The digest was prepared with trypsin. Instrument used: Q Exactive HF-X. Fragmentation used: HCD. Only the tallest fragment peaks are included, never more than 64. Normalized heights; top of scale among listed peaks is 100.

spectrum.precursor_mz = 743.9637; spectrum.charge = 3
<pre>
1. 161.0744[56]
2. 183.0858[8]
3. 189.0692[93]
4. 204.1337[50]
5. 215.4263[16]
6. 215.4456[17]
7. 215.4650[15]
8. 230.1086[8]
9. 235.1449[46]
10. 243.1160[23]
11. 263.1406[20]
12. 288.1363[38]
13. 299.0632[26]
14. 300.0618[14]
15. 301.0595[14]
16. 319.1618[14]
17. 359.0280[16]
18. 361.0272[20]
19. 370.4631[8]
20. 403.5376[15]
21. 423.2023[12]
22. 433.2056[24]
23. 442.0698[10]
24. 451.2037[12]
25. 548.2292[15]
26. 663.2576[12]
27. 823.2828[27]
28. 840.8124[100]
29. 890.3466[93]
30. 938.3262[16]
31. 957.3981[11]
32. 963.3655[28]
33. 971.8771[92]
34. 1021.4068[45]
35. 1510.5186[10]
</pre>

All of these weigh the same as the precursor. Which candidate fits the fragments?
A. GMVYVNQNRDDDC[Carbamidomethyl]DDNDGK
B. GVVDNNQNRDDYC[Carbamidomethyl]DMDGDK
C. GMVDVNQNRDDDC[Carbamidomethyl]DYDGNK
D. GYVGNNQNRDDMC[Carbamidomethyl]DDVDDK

Best fit: A
The number of matched b and y ions is 14 for A, 1 for B, 5 for C and 0 for D.

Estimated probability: 99%
Peak assignments:
a2	161.0744
b2	189.0692
y2	204.1337
int VY-CO	235.1449
int VY	263.1406
b3	288.1363
y3	319.1618
y4	433.2056
b4	451.2037
y5	548.2292
y6	663.2576
y7	823.2828
y14^2	840.8124
y15^2	890.3466
y8	938.3262
y16-NH3^2	963.3655
y16^2	971.8771
y17^2	1021.4068